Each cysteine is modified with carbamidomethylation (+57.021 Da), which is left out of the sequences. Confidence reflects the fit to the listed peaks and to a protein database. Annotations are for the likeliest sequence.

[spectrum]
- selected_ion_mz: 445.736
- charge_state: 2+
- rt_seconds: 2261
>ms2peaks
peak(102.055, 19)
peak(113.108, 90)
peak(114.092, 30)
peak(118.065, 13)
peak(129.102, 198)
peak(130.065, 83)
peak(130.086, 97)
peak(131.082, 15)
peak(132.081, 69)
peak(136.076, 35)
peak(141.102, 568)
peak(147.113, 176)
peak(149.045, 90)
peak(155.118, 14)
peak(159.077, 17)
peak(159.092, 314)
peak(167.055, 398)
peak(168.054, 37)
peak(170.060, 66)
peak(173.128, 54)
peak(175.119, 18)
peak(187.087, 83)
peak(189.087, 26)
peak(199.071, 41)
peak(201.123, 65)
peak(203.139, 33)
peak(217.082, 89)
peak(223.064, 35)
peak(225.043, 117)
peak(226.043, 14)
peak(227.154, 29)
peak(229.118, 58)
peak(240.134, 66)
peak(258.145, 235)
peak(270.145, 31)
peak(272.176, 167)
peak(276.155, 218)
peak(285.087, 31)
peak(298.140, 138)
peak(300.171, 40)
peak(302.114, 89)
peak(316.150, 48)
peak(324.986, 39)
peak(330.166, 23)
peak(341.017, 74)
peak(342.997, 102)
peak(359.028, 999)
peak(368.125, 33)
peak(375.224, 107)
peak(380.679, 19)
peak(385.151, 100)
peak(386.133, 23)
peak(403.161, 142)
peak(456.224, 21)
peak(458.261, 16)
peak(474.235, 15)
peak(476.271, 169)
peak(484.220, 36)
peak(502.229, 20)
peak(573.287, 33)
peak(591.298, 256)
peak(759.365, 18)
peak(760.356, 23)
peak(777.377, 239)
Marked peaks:
ion	m/z
y1 +K	147.11
y2 +E	276.16
y3 +V	375.22
y4 +T	476.27
y5 +D	591.30
y6 +W	777.38
b2 +IW	300.17
y1-H2O	129.10
y1-NH3	130.09
y2-H2O	258.15
y4-H2O	458.26
y5-H2O	573.29
y6-H2O	759.37
y6-NH3	760.36
y6-NH3(2+)	380.68
a2	272.18
int(DTV-H2O)	298.14
int(DTV)	316.15
int(TVE)	330.17
int(WDT-H2O)	385.15
int(WDT)	403.16
int(WDTV)	502.23
immonium E	102.06
immonium W	159.09
Assignment: IWDTVEK (confidence 99%)
Modified residues: none
Elemental formula: C41H63N9O13
Bond coverage: 6 of 6
Protein: Complement C3 (C3, A0A9L0RG95)
Protein positions: 688-694
Precursor neutral mass: 889.457 Da
Order not shown by the fragments: none

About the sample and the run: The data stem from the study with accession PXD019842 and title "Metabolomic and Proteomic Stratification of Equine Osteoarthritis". Biological source: Equus caballus. Experimental condition: material: synovial fluid; extract: ProteoMiner depleted. Protease for the digest: trypsin. Source instrument: Q Exactive.